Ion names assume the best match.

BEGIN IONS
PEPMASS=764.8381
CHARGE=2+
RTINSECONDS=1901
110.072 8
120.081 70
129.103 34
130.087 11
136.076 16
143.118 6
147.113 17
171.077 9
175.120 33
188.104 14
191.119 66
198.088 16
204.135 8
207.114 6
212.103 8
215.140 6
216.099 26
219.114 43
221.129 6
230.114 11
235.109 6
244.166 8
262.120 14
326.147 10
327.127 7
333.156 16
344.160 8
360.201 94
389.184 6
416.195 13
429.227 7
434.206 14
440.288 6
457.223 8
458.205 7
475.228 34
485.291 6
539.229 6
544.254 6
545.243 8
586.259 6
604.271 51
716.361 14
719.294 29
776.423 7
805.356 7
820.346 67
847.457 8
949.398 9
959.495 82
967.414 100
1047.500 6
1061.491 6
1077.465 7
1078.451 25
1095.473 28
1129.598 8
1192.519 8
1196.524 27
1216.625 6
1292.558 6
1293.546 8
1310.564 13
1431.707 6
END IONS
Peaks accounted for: immonium F at 120.081, y1 at 175.120, int. NT-CO at 188.104, a2 at 191.119, int. NT-H2O at 198.088, int. TQ-H2O at 212.103, int. NT at 216.099, b2 at 219.114, int. TQ at 230.114, int. FN at 262.120, int. NTQ-H2O at 326.147, b3 at 333.156, int. NTQ at 344.160, y3 at 360.201, b4-H2O at 416.195, b4 at 434.206, y4-NH3 at 458.205, y4 at 475.228, b5-H2O at 544.254, y5-H2O at 586.259, y5 at 604.271, y6 at 719.294, y7 at 820.346, y8-H2O at 949.398, y8 at 967.414, y9-H2O at 1077.465, y9-NH3 at 1078.451, y9 at 1095.473, y10 at 1196.524, y11-H2O at 1292.558, y11-NH3 at 1293.546, y11 at 1310.564
Putative IDs:
- AFNTQFTDEN(+0.98)GQR [near certain, 99%]
Molecular formula: C64H93N19O25; Calculated mass: 1527.6590 Da; Matched intensity: 71%; Bonds covered: 10 of 12; Observed mass: 1527.662 Da

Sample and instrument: The protease used was trypsin. Fragmentation: HCD.